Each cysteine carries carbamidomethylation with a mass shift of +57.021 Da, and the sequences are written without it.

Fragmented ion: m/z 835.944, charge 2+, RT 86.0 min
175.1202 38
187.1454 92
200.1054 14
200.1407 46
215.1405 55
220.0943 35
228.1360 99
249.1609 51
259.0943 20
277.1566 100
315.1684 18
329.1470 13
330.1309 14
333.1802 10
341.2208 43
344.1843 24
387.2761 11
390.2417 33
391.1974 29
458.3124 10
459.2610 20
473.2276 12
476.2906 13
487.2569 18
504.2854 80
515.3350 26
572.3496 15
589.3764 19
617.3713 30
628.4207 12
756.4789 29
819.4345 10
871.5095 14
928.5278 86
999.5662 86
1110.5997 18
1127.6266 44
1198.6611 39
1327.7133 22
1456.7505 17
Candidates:
* TLEEAQAGDQLGALVR: 99%
Modifications: none
Elemental formula: C70H119N21O26
Monoisotopic mass: 1669.8635 Da
Explained intensity: 54%
Bonds covered: 13 of 15
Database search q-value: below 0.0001
Taxon: Bombyx mori
Neutral mass: 1669.873 Da
Ion assignments: 175.1202: y1, 187.1454: a2, 200.1054: int(AQ), 215.1405: b2, 259.0943: int(EE), 329.1470: int(EAQ), 330.1309: int(EEA), 341.2208: int(GALV), 344.1843: b3, 387.2761: y3, 458.3124: y4, 473.2276: b4, 515.3350: y5, 628.4207: y6, 756.4789: y7, 871.5095: y8, 928.5278: y9, 999.5662: y10, 1110.5997: y11-NH3, 1127.6266: y11, 1198.6611: y12, 1327.7133: y13, 1456.7505: y14

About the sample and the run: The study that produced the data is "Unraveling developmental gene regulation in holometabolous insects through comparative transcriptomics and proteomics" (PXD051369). Organism of origin: Bombyx mori. Recorded for this sample: material: whole animal; time: egg, freshly laid (white); stage: egg. The peptides come from proteins digested with trypsin. Run on Orbitrap Exploris 480, fragmented with HCD.